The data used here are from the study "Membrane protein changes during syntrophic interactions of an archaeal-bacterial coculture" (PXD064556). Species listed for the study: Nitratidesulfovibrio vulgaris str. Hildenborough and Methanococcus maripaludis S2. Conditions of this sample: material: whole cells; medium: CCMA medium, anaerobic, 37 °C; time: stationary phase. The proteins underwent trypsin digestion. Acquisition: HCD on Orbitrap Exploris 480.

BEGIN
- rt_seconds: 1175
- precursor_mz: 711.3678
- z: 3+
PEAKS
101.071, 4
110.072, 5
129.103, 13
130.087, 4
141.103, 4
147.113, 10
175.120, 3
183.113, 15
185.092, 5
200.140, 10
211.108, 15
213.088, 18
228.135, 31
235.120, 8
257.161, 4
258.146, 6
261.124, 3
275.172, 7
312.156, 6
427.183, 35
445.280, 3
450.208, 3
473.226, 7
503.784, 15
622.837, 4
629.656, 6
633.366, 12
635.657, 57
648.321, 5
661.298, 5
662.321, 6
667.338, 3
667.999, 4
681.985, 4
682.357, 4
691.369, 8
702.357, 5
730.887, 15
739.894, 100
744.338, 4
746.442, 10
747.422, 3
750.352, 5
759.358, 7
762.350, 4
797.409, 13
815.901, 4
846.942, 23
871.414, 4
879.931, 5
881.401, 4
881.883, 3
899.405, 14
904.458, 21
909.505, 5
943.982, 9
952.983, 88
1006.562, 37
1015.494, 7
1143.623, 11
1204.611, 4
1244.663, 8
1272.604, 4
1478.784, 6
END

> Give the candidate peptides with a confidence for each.
INPDVDPHTHPYISTGLQK - 99%

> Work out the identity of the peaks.
m/z 739.894: y13^2
m/z 952.983: y17^2
m/z 635.657: y17^3
m/z 1006.562: y9
m/z 427.183: internal PDVD
m/z 228.135: b2
m/z 846.942: y15^2
m/z 904.458: y16^2
m/z 213.088: internal PD
m/z 211.108: b2-NH3
m/z 503.784: y9^2
m/z 730.887: y13-H2O^2
m/z 129.103: y1-H2O
m/z 797.409: y14^2
m/z 633.366: y6
m/z 1143.623: y10
m/z 200.140: a2
m/z 147.113: y1
m/z 746.442: y7
m/z 943.982: y17-H2O^2
m/z 1244.663: y11
m/z 235.120: internal PH
m/z 691.369: y12^2
m/z 473.226: internal PHTH
m/z 275.172: y2
m/z 1478.784: y13
m/z 312.156: internal PDV
m/z 258.146: y2-NH3
m/z 909.505: y8
m/z 110.072: imm. H
m/z 185.092: internal PD-CO
m/z 661.298: internal PDVDPH
m/z 682.357: y12-H2O^2
m/z 130.087: y1-NH3
m/z 101.071: imm. Q
m/z 257.161: y2-H2O
m/z 622.837: y11^2
m/z 261.124: internal PY
m/z 445.280: y4